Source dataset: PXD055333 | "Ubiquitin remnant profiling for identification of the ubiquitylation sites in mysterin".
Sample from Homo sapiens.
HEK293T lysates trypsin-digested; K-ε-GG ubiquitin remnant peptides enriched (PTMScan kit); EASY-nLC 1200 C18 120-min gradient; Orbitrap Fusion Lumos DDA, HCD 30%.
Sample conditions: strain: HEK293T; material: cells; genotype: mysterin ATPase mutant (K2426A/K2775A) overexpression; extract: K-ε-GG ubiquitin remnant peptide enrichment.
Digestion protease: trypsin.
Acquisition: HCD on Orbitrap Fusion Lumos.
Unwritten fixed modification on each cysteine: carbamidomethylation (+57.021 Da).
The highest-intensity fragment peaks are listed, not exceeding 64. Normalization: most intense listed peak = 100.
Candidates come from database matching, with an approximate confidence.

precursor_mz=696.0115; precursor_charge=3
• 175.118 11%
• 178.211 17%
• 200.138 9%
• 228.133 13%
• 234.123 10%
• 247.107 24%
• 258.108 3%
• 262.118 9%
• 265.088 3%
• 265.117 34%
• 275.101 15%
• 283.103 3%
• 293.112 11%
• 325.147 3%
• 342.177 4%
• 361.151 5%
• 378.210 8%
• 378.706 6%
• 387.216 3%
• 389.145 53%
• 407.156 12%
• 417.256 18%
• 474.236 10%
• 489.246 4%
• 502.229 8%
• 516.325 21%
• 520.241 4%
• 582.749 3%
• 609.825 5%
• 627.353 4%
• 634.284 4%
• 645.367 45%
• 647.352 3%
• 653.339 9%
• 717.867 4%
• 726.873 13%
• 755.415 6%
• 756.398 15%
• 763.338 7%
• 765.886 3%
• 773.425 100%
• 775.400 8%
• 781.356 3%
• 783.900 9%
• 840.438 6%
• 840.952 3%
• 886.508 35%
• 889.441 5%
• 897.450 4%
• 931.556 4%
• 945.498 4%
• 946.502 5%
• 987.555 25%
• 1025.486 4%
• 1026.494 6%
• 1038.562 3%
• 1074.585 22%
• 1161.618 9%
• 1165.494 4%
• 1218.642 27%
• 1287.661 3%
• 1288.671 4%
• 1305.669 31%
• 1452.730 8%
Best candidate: EYNLNFSGSSTIQEVK(+114.04)R
Conf.: confident, 99%
Chemical formula: C89H140N26O32 | Theoretical neutral mass: 2085.0127 Da | Matched intensity: 84% | Bond coverage: 15 of 16 | Protein match: FAS-associated factor 1 (FAF1, Q9UNN5) | Position in protein: 206-222 | Organism: Homo sapiens | Measured neutral mass: 2085.013 Da | Stretches of unproven order: E1-Y2
Peak identities:
175.118  y1
200.138  int NL-CO
228.133  int NL
234.123  int NF-CO
258.108  int QE
262.118  int NF
265.117  a2
275.101  b2-H2O
293.112  b2
342.177  int NLN
378.210  y5-H2O²⁺
378.706  y5-NH3²⁺
387.216  y5²⁺
389.145  b3-H2O
407.156  b3
417.256  y2
489.246  int NLNF
502.229  b4-H2O
516.325  y3
520.241  b4
609.825  y10²⁺
627.353  y4-H2O
634.284  b5
645.367  y4
653.339  y11²⁺
717.867  y12-H2O²⁺
726.873  y12²⁺
755.415  y5-H2O
756.398  y5-NH3
763.338  b6-H2O
773.425  y5
781.356  b6
783.900  y13²⁺
840.438  y14²⁺
886.508  y6
897.450  y15²⁺
987.555  y7
1074.585  y8
1161.618  y9
1218.642  y10
1287.661  y11-H2O
1288.671  y11-H2O isotope
1305.669  y11
1452.730  y12